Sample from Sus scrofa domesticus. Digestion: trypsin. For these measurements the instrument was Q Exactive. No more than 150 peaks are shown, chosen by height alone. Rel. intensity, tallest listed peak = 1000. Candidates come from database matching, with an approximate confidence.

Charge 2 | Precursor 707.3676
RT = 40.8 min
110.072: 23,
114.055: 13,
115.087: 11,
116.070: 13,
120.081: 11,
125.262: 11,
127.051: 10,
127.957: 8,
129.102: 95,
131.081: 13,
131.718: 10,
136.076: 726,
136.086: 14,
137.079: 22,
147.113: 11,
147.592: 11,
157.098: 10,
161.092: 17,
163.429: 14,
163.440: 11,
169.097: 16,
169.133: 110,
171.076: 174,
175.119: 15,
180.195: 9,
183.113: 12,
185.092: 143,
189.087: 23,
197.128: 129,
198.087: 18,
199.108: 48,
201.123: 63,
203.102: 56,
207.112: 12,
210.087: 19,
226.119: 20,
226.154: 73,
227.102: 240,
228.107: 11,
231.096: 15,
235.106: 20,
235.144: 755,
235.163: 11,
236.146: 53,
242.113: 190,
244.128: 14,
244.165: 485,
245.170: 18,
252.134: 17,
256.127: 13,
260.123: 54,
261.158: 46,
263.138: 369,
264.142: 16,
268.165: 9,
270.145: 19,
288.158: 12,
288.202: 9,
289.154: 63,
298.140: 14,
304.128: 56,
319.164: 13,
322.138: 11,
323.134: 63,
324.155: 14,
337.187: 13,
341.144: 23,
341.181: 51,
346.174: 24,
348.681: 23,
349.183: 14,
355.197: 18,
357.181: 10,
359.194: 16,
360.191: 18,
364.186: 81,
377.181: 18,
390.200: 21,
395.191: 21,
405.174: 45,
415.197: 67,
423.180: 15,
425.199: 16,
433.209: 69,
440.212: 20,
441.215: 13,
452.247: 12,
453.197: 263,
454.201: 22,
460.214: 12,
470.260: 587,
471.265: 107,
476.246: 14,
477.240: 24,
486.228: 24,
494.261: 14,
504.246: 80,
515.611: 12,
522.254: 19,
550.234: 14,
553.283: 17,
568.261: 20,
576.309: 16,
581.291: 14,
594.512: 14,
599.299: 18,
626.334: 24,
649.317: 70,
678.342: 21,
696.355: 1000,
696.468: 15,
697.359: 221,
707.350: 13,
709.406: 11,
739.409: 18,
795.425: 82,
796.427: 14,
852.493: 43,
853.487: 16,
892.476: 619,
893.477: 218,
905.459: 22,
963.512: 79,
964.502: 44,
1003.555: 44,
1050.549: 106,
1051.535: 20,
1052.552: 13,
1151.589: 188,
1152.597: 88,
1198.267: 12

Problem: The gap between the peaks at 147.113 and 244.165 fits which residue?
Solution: Peak-to-peak difference 97.052; matches proline (P), residue mass 97.053.

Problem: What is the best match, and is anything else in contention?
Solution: YVTSAPVPEPEPK
ID confidence: 0.99
Alternative assignments: nothing close

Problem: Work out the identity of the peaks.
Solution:
mz,ion
129.10,y1-H2O
136.08,imm. Y
137.08,imm. Y iso1
147.11,y1
161.09,int TS-CO
169.10,int AP
169.13,int PV-CO
171.08,int TS-H2O
183.11,int VT-H2O
189.09,int TS
197.13,int PV
199.11,int PE-CO
201.12,int VT
226.15,y2-H2O
227.10,int PE
228.11,int PE iso1
235.14,a2
236.15,a2 iso1
242.11,int TSA-H2O
244.17,y2
245.17,y2 iso1
256.13,int SAP
260.12,int TSA
263.14,b2
264.14,b2 iso1
268.17,int APV
324.16,int PEP
346.17,b3-H2O
348.68,y6++
349.18,y6++ iso1
355.20,y3-H2O
359.19,int VTSA
364.19,b3
433.21,b4-H2O
452.25,y4-H2O
453.20,int PEPE
454.20,int PEPE iso1
470.26,y4
471.27,y4 iso1
494.26,a5
504.25,b5-H2O
522.25,b5
581.29,y5-H2O
599.30,y5
649.32,int PVPEPE
678.34,y6-H2O
696.36,y6
697.36,y6 iso1
795.43,y7
796.43,y7 iso1
892.48,y8
893.48,y8 iso1
963.51,y9
1050.55,y10
1151.59,y11
1152.60,y11 iso1

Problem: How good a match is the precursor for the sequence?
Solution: The deviation from the calculated m/z of 707.3666 is +1.3 ppm.

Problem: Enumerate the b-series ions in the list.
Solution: b2, b3 and b5.